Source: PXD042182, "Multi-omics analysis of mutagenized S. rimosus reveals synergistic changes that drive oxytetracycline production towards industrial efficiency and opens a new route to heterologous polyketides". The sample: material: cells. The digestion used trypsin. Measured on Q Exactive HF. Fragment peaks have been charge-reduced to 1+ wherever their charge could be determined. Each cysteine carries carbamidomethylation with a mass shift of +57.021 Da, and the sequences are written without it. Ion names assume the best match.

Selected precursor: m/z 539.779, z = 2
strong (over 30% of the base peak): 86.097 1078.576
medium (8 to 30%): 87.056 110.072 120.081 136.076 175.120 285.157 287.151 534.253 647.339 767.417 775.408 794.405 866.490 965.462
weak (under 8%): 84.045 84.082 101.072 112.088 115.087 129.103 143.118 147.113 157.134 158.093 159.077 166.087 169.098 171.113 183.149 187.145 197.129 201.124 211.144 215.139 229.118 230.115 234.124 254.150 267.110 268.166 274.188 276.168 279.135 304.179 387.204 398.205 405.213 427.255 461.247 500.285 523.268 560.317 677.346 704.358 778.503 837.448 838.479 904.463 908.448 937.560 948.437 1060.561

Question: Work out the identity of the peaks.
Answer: 86.10 [immonium L/I], 175.12 [y1], 647.34 [y5], 120.08 [immonium F], 534.25 [y4], 794.41 [y6], 87.06 [immonium N], 285.16 [b3], 276.17 [y2], 171.11 [b2], 387.20 [y3-H2O], 158.09 [y1-NH3], 908.45 [y7], 948.44 [y8-NH3], 112.09 [immonium R-NH3], 405.21 [y3], 84.05 [immonium E-H2O], 143.12 [a2]

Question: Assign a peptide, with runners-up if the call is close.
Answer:
  LGNFIEETR	near certain, 99%